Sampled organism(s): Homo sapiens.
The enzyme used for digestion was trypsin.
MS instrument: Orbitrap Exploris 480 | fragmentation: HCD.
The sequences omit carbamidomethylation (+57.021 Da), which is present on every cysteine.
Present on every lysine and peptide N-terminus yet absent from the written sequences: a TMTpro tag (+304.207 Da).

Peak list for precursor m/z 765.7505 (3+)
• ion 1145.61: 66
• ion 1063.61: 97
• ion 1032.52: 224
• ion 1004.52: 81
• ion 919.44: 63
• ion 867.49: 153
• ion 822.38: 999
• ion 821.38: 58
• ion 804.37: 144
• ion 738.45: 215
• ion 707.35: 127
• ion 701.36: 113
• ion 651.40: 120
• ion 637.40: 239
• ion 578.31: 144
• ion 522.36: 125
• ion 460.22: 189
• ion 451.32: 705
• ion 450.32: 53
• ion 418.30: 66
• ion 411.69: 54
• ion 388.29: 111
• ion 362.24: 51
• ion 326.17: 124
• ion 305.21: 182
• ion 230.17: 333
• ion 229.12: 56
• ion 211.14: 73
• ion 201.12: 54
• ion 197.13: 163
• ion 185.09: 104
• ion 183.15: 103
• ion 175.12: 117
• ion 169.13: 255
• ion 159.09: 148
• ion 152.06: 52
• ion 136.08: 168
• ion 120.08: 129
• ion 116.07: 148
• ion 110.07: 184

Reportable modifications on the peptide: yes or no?
None to report.

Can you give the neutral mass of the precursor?
2294.230 Da, from (m/z − 1.00728) × 3.

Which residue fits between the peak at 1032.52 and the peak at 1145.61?
Observed difference: 113.09. Matching residue: leucine or isoleucine (L/I). Residue mass: 113.08.

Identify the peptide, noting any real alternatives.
{"GSEEDPLLSPVETWK": "99%"}

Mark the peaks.
  159.09 imm. W
  169.13 int PV-CO
  183.15 int PL-CO
  185.09 int SP
  197.13 int PV
  201.12 int LS
  211.14 int PL
  229.12 int VE
  305.21 cleaved tag
  326.17 int DPL
  362.24 b(1)
  451.32 y(1)
  578.31 b(3)
  637.40 y(2)
  707.35 b(4)
  738.45 y(3)
  804.37 b(5)-H2O
  822.38 b(5)
  867.49 y(4)
  919.44 b(6)
  1004.52 a(7)
  1032.52 b(7)
  1063.61 y(6)
  1145.61 b(8)

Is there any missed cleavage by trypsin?
No missed cleavages.

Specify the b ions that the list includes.
b1, b3, b4, b5, b6, b7 and b8.

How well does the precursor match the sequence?
The calculated m/z is 765.7503, so the error is +0.2 ppm.